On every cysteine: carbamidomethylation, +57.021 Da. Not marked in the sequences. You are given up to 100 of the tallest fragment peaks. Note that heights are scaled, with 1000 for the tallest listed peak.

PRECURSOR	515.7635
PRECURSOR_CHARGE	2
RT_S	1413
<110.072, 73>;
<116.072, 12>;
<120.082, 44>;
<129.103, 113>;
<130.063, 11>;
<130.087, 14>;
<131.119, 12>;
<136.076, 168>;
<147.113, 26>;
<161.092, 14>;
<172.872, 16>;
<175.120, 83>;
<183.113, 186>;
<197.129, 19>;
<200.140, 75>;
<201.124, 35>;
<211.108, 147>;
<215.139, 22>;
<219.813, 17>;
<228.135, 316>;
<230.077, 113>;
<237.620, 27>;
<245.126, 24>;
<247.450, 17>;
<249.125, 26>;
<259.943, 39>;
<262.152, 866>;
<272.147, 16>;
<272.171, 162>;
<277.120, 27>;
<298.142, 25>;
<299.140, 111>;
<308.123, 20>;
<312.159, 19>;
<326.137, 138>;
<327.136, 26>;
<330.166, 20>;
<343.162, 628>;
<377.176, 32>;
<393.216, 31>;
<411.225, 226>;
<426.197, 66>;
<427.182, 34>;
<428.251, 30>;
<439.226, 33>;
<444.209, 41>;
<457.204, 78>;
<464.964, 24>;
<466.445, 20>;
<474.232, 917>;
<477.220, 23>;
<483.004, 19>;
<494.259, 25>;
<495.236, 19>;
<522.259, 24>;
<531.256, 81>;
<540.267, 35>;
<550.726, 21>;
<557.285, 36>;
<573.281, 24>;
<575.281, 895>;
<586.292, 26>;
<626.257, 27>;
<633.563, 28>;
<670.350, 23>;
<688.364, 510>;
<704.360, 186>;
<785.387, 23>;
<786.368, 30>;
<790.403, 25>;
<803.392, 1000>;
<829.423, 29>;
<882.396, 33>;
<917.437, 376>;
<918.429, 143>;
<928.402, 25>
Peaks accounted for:
175.120,y1
197.129,int. LT-H2O
200.140,a2
211.108,b2-NH3
215.139,int. LT
228.135,b2
230.077,int. ND
237.620,y4++
245.126,y2-NH3
262.152,y2
312.159,int. DLT-H2O
326.137,b3-NH3
330.166,int. DLT
343.162,b3
377.176,y3
444.209,int. NDLT
457.204,y4-NH3
474.232,y4
540.267,b5-NH3
575.281,y5
670.350,y6-H2O
688.364,y6
785.387,y7-H2O
786.368,y7-NH3
803.392,y7
917.437,y8
Interpretation: LNDLTPDSR
Probability: 0.99
Not ruled out: none close
Modified residues: none; Calculated mass: 1029.5091 Da; Precursor mass error: +3.3 ppm; Bond coverage: 8 of 8; From protein: Transmembrane protein 25 (TMEM25, Q86YD3); Position in protein: 304-312; Taxon: Homo sapiens; Precursor neutral mass: 1029.512 Da; Stretches of unproven order: none

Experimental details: The sample derives from Homo sapiens. Fragmentation = HCD.